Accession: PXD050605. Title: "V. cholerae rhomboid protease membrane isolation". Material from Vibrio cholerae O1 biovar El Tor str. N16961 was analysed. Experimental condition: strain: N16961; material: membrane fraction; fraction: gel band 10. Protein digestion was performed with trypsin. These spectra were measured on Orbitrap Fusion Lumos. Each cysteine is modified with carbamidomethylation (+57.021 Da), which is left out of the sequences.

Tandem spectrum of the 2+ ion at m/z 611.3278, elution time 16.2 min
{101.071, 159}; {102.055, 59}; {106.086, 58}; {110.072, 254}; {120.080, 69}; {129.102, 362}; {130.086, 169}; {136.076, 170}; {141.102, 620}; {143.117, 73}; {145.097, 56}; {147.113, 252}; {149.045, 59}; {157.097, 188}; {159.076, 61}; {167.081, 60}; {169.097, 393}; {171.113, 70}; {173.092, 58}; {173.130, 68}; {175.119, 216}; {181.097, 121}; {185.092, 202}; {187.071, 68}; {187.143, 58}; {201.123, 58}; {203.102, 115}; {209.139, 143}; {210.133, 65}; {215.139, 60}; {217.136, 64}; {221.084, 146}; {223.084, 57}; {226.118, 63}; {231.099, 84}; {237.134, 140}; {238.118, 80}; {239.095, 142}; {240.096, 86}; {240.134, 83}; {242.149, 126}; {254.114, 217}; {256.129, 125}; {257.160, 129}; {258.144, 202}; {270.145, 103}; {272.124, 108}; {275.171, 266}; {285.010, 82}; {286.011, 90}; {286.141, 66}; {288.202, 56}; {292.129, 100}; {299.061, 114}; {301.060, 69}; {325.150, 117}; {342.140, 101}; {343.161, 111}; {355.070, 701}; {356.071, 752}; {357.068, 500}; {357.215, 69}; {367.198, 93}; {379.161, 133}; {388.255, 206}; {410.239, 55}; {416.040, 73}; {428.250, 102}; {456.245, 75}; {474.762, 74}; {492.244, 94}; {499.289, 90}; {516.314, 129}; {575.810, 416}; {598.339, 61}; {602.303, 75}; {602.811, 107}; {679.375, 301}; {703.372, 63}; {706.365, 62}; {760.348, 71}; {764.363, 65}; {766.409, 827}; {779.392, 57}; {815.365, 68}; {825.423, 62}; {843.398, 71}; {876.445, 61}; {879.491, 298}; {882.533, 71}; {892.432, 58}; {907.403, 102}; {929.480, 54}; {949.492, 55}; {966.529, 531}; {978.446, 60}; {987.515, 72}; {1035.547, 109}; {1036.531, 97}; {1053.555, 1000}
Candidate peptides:
  APSSLSYQIQK (confidence 99%)
Theoretical neutral mass: 1220.6401 Da
Precursor mass error: +0.8 ppm
Matched intensity: 58%
Bond coverage: 10 of 10
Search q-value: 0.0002
Stretches of unproven order: none
Marked peaks: 147.113 y1 +K | 275.171 y2 +Q | 388.255 y3 +I | 516.314 y4 +Q | 679.375 y5 +Y | 766.409 y6 +S | 879.491 y7 +L | 966.529 y8 +S | 1053.555 y9 +S | 575.810 y10++ +P | 169.097 b2 +AP | 256.129 b3 +S | 343.161 b4 +S | 456.245 b5 +L | 129.102 y1-H2O | 130.086 y1-NH3 | 257.160 y2-H2O | 258.144 y2-NH3 | 499.289 y4-NH3 | 949.492 y8-NH3 | 474.762 y8-H2O++ | 1035.547 y9-H2O | 1036.531 y9-NH3 | 238.118 b3-H2O | 325.150 b4-H2O | 929.480 b9-H2O | 141.102 a2 | 428.250 a5 | 602.811 precursor-NH3++ | 157.097 int. PS-CO | 167.081 int. PS-H2O | 173.130 int. SL-CO | 185.092 int. PS | 201.123 int. SL | 242.149 int. QI | 254.114 int. PSS-H2O | 272.124 int. PSS | 292.129 int. YQ | 379.161 int. SYQ | 492.244 int. LSYQ | 101.071 immonium Q | 136.076 immonium Y